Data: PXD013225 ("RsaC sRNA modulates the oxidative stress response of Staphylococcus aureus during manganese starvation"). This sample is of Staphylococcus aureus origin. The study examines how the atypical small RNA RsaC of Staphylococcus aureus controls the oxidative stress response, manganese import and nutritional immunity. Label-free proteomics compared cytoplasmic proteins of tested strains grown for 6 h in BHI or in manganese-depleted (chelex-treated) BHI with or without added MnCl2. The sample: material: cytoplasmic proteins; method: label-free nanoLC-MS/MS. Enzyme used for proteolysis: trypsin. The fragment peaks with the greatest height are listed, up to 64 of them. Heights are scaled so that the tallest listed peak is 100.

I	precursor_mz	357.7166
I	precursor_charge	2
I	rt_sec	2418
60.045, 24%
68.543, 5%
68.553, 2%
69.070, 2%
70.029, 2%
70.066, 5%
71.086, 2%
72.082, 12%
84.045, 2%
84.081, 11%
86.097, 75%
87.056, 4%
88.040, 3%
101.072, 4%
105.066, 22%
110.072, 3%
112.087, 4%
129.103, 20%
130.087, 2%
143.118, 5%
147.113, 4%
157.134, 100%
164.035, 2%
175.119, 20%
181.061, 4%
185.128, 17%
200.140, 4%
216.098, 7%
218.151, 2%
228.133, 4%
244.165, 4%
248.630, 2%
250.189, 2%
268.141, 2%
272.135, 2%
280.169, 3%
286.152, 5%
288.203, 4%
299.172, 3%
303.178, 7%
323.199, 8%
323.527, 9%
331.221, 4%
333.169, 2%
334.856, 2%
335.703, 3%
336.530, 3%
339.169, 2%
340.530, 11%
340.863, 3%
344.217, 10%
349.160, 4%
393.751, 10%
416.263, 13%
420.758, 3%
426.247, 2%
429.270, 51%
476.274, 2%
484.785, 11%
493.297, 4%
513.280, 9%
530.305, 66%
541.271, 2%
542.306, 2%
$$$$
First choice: ALNGAIR (prob. 0.80) / AINGAIR (prob. 0.10)
Precursor neutral mass: 713.419 Da
Matched peaks for the leading candidate:
175.12	y1
288.20	y2
416.26	y4
530.31	y5
185.13	b2
299.17	b3
513.28	y5-17
339.17	b4-17
157.13	a2
200.14	internal LN-28
228.13	internal LN
86.10	immonium L/I
87.06	immonium N
112.09	immonium R-17